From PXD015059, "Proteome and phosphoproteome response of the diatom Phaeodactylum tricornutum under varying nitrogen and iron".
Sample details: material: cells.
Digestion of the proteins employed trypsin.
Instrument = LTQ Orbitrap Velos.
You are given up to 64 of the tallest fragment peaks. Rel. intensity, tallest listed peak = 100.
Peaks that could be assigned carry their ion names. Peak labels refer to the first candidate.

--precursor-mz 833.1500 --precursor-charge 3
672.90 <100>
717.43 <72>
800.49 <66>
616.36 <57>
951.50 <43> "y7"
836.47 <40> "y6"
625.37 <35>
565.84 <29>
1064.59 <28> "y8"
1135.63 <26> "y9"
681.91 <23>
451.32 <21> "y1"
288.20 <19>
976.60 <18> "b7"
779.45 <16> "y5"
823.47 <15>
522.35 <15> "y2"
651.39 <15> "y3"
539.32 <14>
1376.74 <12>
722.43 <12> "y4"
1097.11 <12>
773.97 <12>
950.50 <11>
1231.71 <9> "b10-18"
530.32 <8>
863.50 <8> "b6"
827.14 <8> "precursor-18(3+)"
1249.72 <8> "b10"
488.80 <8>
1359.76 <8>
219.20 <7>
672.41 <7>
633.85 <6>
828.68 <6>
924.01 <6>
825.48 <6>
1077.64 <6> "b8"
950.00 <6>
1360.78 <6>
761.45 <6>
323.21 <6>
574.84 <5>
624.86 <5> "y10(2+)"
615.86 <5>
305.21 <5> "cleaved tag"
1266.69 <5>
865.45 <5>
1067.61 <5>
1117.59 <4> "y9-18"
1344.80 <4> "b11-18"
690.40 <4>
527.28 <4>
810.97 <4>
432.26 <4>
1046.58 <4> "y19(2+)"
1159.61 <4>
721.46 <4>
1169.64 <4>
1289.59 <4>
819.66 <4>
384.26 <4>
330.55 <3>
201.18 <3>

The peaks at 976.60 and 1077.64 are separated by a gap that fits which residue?
Gap 101.04: threonine (T), residue mass 101.05.

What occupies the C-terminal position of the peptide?
Lysine (K).

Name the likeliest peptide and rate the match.
- [iTRAQ8plex]-TTLTAAITATLALDGGAQ[Deamidated]AK[iTRAQ8plex] (confident, 99%)